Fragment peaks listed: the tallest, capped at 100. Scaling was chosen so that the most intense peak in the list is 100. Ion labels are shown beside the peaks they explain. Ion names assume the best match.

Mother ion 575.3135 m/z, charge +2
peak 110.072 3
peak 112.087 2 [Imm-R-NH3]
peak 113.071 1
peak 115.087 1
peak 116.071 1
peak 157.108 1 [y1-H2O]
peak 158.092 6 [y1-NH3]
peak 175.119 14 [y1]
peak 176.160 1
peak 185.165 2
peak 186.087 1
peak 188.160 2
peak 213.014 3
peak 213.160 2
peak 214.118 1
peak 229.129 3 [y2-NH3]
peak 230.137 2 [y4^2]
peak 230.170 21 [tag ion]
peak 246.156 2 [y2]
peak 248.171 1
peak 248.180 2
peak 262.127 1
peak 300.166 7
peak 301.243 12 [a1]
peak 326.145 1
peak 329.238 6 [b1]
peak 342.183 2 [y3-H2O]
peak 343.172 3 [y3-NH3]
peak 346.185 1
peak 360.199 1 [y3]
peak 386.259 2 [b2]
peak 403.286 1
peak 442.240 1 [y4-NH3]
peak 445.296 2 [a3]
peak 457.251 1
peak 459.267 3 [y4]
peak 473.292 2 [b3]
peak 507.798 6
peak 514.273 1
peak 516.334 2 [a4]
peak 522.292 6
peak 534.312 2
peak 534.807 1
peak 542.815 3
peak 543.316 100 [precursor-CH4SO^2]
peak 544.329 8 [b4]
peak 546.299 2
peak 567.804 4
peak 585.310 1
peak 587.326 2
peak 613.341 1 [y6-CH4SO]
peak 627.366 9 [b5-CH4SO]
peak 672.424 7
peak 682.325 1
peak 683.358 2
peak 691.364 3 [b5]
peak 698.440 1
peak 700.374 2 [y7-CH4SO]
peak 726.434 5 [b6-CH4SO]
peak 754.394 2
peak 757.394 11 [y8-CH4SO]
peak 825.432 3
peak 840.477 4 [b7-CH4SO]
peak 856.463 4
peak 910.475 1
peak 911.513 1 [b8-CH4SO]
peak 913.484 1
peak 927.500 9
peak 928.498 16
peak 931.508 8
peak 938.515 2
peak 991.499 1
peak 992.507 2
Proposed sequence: [TMT6plex]-VGSAM[Oxidation]VNAR (prob. 99%)
Mass error: -4.4 ppm
Intensity explained: 65%
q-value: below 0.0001
Neutral mass: 1148.612 Da
Order taken from the database: none

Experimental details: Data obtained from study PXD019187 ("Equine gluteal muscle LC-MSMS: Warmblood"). Biological source: Equus caballus. Conditions of this sample: strain: Warmblood; material: gluteus medius muscle; mixed groups: myofibrillar myopathy and control horses in one TMT10 set; extract: RIPA buffer protein extract, tryptic peptides. The proteins were cleaved with trypsin. Recorded on Q Exactive HF.